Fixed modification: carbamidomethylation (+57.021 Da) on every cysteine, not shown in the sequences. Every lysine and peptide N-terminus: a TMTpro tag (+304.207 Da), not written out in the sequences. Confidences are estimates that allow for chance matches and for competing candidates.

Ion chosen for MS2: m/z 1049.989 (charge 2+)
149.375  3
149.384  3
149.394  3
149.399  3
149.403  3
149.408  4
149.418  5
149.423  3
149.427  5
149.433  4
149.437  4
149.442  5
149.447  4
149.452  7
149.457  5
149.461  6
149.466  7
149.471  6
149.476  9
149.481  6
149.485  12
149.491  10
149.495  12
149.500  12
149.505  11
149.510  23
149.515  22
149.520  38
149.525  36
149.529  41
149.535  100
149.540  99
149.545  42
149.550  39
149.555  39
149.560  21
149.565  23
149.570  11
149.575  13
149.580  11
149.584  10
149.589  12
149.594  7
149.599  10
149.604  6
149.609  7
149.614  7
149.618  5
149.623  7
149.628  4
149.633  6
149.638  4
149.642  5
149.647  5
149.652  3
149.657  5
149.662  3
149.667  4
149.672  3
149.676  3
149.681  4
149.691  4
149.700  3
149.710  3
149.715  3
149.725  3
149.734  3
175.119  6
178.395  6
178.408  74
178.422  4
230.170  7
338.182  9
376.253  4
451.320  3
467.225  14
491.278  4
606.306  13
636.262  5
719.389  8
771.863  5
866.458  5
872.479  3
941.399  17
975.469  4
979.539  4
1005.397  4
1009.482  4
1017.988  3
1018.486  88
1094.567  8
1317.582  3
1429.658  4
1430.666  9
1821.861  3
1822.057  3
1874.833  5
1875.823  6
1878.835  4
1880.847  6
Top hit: GEDIFLDM[Oxidation]FEDEYR [high, 90%]
PTMs: oxidation on M8 | Formula: C87[13C]7H136N18[15N]2O32S | Monoisotopic mass: 2097.9526 Da | Explained intensity: 8% | Source protein: Protein CLEC16A (CLEC16A, Q2KHT3) | Species: Homo sapiens | Neutral mass: 2097.963 Da | Stretches of unproven order: G1-E2, M8-D11
What each peak is: 175.119 (y1), 338.182 (y2), 467.225 (y3), 491.278 (b2), 606.306 (b3), 719.389 (b4), 866.458 (b5), 941.399 (y7-CH4SO), 979.539 (b6), 1005.397 (y7), 1017.988 (p-CH4SO++), 1094.567 (b7), 1429.658 (y11-CH4SO)

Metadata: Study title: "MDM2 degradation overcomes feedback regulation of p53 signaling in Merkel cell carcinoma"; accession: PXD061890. The sample comes from Homo sapiens. Proteins were subjected to digestion with trypsin. The mass spectrometer used was Orbitrap Fusion Lumos, with HCD as the fragmentation method.